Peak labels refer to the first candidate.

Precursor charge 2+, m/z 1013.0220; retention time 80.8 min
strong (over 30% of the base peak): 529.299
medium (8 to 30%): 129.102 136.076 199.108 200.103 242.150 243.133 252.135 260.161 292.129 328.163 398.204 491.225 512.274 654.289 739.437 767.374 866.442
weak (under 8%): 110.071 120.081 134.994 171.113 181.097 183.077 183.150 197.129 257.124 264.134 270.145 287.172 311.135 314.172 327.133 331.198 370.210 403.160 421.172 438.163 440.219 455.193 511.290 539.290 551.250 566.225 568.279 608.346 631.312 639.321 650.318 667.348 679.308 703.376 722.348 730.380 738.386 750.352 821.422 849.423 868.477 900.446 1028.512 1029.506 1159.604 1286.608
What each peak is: y2 260.161, y3 331.198, y5 529.299, y7 739.437, y8 868.477, y10 1159.604, b2 200.103, b3 328.163, b4 491.225, b5 654.289, b6 767.374, b7 866.442, b8 1029.506, b10 1286.608, y2-H2O 242.150, y2-NH3 243.133, y3-NH3 314.172, y5-H2O 511.290, y5-NH3 512.274, b2-NH3 183.077, b3-NH3 311.135, b6-NH3 750.352, b7-NH3 849.423, internal PT-CO 171.113, internal PT-H2O 181.097, internal PT 199.108, internal PTA-H2O 252.135, internal QQ 257.124, internal QY-CO 264.134, internal PTA 270.145, internal QY 292.129, internal YY 327.133, internal PTAQ 398.204, internal YQE-H2O 403.160, internal YQE 421.172, internal YYL 440.219, internal QYY 455.193, internal YYLV 539.290, internal QYYL 568.279, Imm-Y 136.076
Candidate: AQQYYLVYQEPIPTAQL
Probability correct: 0.99
PTMs: none | Chemical formula: C95H141N21O28 | Precursor error: +2.0 ppm | Share of listed intensity explained: 79% | Backbone bonds with an ion: 12 of 16 | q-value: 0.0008 | Source protein: Proteasome subunit alpha type-2 (PSMA2, P25787) | Location: 94-110 | Residues the ladder does not order: A1-Q2, P11-I12, P13-T14, Q16-L17

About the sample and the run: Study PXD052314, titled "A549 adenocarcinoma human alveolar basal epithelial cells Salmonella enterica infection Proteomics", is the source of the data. Species listed for the study: Escherichia coli and Homo sapiens. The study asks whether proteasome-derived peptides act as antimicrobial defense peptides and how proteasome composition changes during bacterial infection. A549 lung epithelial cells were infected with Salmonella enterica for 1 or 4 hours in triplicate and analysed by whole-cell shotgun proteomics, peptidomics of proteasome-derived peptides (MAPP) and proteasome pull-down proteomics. Sample conditions: strain: A549; material: cells. Which protease was used? None; the peptides were measured undigested. Spectra were acquired by HCD fragmentation; the instrument was Orbitrap Exploris 480.